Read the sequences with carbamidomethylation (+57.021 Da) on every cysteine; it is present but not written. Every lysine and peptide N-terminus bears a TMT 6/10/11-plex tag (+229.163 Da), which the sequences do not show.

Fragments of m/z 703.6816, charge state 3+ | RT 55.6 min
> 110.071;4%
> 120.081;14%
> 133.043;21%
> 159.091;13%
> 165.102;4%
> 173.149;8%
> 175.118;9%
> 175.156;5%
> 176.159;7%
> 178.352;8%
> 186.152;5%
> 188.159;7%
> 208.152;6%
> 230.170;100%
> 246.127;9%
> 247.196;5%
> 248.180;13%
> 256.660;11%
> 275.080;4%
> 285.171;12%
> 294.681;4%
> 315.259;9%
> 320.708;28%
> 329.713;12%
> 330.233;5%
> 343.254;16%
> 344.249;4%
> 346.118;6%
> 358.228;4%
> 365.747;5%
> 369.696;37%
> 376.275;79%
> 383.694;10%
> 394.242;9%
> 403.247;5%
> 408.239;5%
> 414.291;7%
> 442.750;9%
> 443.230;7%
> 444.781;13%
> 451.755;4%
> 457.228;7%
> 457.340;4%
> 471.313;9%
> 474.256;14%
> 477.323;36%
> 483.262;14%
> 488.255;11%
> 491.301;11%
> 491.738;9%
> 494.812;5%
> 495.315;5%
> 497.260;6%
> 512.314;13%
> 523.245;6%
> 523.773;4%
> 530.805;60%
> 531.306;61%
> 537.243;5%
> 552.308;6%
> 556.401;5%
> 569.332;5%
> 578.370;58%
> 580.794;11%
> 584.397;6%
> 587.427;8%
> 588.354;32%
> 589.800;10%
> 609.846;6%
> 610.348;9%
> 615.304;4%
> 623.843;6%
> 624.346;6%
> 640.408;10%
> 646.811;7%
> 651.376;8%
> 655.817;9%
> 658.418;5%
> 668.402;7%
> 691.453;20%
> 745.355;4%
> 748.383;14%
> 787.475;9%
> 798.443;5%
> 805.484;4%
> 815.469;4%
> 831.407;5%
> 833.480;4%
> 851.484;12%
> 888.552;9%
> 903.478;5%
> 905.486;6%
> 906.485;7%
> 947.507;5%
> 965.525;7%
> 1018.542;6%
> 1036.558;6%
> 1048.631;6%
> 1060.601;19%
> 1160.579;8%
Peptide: RGS[Phospho]GVFCANCLTTK
Posterior probability: 98%
Calculated monoisotopic mass: 2108.0314 Da
Intensity explained: 41%
Bond coverage: 9 of 13
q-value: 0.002
Measured neutral mass: 2108.023 Da
Order not fixed by the main ion series: R1-V5
Interpreted peaks:
immonium F 120.081
immonium C(cam) 133.043
whole tag 230.170
b3-H3PO4^2 256.660
b4-H3PO4^2 285.171
internal-CAN 346.118
y1 376.275
b5^2 383.694
b6-H3PO4^2 408.239
b6^2 457.228
y2 477.323
y6^2 483.262
b7-H3PO4^2 488.255
b3-H3PO4 512.314
b8-H3PO4^2 523.773
b7^2 537.243
b4-H3PO4 569.332
y3 578.370
b9-H3PO4^2 580.794
y8-H2O^2 589.800
b5-H3PO4 668.402
y4 691.453
b6-H3PO4 815.469
y5-H2O 833.480
y5 851.484
y6 965.525
y7 1036.558
b9-H3PO4 1160.579

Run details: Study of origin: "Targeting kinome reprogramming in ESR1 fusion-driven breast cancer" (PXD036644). The study covers Homo sapiens and Mus musculus. The sample: material: patient-derived xenograft tumor; clinical group: ER-positive breast cancer; fraction: 04. The protease used was trypsin. Spectra were acquired by HCD fragmentation; the instrument was LTQ Orbitrap.